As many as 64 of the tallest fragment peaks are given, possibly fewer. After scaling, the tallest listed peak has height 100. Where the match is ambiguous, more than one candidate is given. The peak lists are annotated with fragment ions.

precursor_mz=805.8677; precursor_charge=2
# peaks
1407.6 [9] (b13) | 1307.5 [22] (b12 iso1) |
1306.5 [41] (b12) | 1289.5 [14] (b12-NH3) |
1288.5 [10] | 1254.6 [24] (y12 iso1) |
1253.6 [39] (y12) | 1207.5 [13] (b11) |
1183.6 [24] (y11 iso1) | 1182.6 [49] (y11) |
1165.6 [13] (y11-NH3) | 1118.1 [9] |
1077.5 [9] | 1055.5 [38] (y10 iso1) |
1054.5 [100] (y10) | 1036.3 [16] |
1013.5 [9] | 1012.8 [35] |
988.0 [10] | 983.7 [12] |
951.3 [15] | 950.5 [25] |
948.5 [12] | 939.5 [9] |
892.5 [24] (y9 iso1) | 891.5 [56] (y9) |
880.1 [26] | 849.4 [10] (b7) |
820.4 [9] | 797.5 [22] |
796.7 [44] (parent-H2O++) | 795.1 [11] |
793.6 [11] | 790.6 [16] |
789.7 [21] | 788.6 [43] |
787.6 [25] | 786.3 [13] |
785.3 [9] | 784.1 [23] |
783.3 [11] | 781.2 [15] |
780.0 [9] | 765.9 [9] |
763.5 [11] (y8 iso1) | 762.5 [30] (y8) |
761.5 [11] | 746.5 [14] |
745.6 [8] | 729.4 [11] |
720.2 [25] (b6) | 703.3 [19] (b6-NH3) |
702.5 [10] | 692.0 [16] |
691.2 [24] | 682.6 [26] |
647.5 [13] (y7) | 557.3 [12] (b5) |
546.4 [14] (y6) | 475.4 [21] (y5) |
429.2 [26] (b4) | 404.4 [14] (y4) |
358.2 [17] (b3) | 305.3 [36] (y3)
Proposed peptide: NDQAQYEDTAAVTGK
Assignment confidence: confident
Other contenders: nothing close
Mods: none | Elemental formula: C66H103N19O28 | Theoretical neutral mass: 1609.7220 Da | Error: -0.7 ppm | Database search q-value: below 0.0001 | Precursor neutral mass: 1609.721 Da

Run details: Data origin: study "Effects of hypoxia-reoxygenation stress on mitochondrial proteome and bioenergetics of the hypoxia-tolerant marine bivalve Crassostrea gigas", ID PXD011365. Source organism: Magallana gigas. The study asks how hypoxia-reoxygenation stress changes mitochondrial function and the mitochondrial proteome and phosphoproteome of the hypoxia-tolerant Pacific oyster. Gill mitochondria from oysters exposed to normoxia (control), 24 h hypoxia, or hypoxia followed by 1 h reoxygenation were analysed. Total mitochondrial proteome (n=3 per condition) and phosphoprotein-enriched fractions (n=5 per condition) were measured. Sample conditions: material: gill mitochondria; extract: phosphoprotein-enriched mitochondrial proteins. The protease here was trypsin. The fragment scans are low resolution (about ±0.5 m/z).